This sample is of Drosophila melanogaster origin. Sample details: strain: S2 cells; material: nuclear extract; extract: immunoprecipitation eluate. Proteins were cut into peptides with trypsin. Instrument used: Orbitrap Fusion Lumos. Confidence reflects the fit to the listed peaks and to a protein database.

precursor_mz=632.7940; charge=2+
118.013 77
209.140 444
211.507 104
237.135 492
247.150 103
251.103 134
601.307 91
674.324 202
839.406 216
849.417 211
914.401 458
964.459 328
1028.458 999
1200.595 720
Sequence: HVNPVM[Oxidation]TC[Carbamidomethyl]YK
Confidence: possible
Not ruled out: none
What each peak is:
  209.140 a2
  237.135 b2
  914.401 y7
  964.459 y8-CH4SO
  1028.458 y8